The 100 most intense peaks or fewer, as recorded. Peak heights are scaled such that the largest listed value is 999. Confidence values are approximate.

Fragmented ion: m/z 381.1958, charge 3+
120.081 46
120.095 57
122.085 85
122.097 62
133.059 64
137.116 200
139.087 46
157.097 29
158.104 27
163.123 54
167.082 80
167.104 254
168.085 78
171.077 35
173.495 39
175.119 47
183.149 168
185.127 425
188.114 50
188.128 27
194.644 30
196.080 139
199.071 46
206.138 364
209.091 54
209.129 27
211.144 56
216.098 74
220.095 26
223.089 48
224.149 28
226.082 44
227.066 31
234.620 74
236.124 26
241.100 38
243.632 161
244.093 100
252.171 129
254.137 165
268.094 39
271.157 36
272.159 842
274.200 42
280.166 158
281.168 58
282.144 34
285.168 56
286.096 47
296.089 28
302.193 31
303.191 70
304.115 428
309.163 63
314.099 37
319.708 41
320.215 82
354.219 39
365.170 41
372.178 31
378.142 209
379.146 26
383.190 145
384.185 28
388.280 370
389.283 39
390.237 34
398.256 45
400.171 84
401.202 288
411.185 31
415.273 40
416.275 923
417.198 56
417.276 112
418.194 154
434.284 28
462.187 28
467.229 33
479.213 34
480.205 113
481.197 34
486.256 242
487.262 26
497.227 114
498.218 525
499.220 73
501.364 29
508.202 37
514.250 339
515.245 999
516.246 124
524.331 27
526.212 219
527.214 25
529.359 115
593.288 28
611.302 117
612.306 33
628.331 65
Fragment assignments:
- y4, 515.245
- b4-H3PO4, 416.275
- y2, 272.159
- y4-NH3, 498.218
- b2, 304.115
- y1, 185.127
- b2-H3PO4, 206.138
- b4, 514.250
- y3, 401.202
- a4, 486.256
- internal S[Phospho]PI, 378.142
- internal PI-CO, 183.149
- y3-H2O, 383.190
- y4 13C, 516.246
- y5-NH3, 611.302
- b5-H3PO4, 529.359
- b4-NH3, 497.227
- b4-H3PO4 13C, 417.276
- internal NE, 244.093
- internal NE-CO, 216.098
- y4-NH3 13C, 499.220
- b3-H3PO4, 303.191
- y5, 628.331
- internal PI, 211.144
- internal NE-H2O, 226.082
- y5-NH3 13C, 612.306
- a4 13C, 487.262
- internal S[Phospho]PI 13C, 379.146
Rank 1: K[Label:13C(6)15N(2)]S[Phospho]PIINESR[Label:13C(6)15N(4)], probability 0.99
Modifications: a heavy SILAC label on K1, phosphorylation on S2 and a heavy SILAC label on R9; Formula: C32[13C]12H79N8[15N]6O18P; Precursor mass error: -0.3 ppm; Taxon: Homo sapiens; Precursor neutral mass: 1140.566 Da; Order not fixed by the main ion series: K1-S2, P3-I4

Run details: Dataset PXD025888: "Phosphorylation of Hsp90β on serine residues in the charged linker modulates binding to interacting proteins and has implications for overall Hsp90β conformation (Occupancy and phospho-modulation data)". The sample analysed here came from Homo sapiens. The data come from Orbitrap Fusion.